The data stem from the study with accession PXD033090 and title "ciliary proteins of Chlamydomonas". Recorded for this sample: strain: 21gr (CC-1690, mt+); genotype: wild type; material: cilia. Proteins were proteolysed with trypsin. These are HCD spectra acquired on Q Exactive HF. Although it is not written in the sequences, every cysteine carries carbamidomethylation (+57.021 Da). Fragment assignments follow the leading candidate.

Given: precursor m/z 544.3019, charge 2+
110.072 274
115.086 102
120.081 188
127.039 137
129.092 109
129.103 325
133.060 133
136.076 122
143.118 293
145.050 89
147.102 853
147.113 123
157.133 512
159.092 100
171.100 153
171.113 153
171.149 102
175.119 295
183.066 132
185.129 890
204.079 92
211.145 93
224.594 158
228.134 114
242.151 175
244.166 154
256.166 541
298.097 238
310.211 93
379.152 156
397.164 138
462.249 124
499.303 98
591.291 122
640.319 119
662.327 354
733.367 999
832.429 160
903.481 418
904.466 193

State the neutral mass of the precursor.
1086.589 Da; that is (m/z − 1.00728) times 2.

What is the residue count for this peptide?
11 residues long.

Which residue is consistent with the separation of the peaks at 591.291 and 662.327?
Difference 71.036, in line with alanine (A) (residue mass 71.037).

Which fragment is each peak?
y1 175.119; y4 462.249; y5 591.291; y6 662.327; y7 733.367; y8 832.429; y9 903.481; b2 185.129; b3 256.166; a2 157.133; int AV-CO 143.118; int AV 171.113; int AAV 242.151

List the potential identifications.
LAAVAAEMGVR
Probability: 0.99

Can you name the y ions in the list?
y1, y4, y5, y6, y7, y8 and y9.

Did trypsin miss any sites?
Zero.

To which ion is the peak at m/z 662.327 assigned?
Peak at m/z 662.327, assigned y6: the last 6 residues (AEMGVR), charge 1+.